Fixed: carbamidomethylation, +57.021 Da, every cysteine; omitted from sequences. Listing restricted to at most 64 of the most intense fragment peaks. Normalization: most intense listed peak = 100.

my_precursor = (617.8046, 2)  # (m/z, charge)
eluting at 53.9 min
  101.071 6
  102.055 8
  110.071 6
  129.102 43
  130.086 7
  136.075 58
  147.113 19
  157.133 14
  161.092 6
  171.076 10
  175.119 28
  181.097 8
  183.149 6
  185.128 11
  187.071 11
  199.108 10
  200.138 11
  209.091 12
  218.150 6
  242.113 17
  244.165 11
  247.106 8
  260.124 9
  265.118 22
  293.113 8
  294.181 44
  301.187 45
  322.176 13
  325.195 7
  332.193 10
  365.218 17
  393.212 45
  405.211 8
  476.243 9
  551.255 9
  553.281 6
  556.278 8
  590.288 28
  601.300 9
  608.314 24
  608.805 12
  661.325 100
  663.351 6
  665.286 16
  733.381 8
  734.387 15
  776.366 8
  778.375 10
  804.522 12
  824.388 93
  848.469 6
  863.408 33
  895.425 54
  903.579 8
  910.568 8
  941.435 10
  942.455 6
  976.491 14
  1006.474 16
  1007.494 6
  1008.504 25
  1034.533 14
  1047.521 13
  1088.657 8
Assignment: EPLAYANATER (50%); alternatively EPIAYANATER (50%)
Precursor neutral mass: 1233.595 Da
Interpreted peaks for the first candidate: {"a1": 102.055, "Y immonium": 136.075, "int. LA-CO": 157.133, "y1": 175.119, "int. LA": 185.128, "a2": 199.108, "b2-H2O": 209.091, "b3-H2O": 322.176, "b4-H2O": 393.212, "y3": 405.211, "y4": 476.243, "y10++": 553.281, "b5-H2O": 556.278, "y5": 590.288, "parent-H2O++": 608.805, "y6": 661.325, "y7": 824.388, "y8": 895.425, "y9": 1008.504}

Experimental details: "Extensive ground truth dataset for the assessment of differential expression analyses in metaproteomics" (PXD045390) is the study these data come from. The protein sample was treated with trypsin for digestion. For these measurements the instrument was Orbitrap Exploris 480 and fragmentation was done by HCD.